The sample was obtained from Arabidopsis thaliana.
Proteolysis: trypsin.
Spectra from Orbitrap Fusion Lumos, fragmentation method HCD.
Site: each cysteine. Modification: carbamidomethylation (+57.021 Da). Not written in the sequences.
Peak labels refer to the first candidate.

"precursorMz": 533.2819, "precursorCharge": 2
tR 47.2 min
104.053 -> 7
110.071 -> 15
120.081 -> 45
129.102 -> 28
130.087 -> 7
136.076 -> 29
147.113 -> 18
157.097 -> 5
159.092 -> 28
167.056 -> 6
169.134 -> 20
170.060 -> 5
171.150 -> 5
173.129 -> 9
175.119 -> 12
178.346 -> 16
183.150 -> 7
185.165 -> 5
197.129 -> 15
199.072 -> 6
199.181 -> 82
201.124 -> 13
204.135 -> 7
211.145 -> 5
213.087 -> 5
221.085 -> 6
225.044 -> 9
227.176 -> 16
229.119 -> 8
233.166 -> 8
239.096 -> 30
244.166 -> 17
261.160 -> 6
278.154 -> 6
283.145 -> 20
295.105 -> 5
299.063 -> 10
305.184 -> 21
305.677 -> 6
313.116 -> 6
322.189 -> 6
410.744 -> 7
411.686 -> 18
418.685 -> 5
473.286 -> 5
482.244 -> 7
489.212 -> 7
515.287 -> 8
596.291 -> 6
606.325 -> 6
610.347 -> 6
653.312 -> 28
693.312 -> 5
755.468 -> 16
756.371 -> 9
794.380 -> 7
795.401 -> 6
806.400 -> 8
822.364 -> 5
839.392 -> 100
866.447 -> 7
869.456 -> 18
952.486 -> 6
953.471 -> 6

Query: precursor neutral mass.
That works out to 1064.549 Da: (m/z − 1.00728) × 2.

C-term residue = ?
Lysine, written K.

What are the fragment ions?
104.053 M immonium, 120.081 F immonium, 129.102 y1-H2O, 130.087 y1-NH3, 147.113 y1, 159.092 W immonium, 199.181 a2, 227.176 b2, 278.154 y2, 411.686 y7-NH3²⁺, 482.244 y4, 596.291 y5, 653.312 y6, 822.364 y7-NH3, 839.392 y7, 952.486 y8

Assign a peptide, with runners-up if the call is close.
LIWGNGFMK, probability 99%

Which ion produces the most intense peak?
m/z 839.392 represents y7, namely the last 7 residues (WGNGFMK), charge 1+.

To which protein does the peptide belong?
Protein EARLY-RESPONSIVE TO DEHYDRATION 7, chloroplastic (ERD7, O48832), residues 280 to 288 (shared; other genes: 1).